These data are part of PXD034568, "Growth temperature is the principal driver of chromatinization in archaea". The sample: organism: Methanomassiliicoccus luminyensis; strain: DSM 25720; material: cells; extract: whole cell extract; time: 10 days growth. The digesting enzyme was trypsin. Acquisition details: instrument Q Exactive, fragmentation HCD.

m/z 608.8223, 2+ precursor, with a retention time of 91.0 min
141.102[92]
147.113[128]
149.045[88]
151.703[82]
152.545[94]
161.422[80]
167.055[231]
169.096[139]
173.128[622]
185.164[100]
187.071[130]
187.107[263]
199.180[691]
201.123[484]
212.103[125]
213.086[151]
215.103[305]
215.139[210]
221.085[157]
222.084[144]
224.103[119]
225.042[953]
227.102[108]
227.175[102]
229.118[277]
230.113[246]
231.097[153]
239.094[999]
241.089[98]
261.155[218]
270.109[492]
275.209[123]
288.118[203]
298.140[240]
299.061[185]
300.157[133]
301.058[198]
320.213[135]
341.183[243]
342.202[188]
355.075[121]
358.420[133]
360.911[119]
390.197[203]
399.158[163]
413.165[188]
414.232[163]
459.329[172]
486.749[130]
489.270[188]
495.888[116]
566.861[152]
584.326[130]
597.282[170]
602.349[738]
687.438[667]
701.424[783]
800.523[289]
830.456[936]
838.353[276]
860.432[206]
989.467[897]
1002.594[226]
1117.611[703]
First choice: ADTVEVLVEGGK [99%]
PTMs: none; Elemental formula: C52H89N13O20; Monoisotopic mass: 1215.6347 Da; Error: -3.8 ppm; Precursor neutral mass: 1215.630 Da; Residues whose order the peaks leave open: A1-D2
Fragment assignments: y1 147.11, y3 261.16, y4 390.20, y5 489.27, y6 602.35, y7 701.42, y8 830.46, b2 187.07, b3 288.12, y2-NH3 187.11, b3-H2O 270.11, b6-H2O 597.28, EVL internal 342.20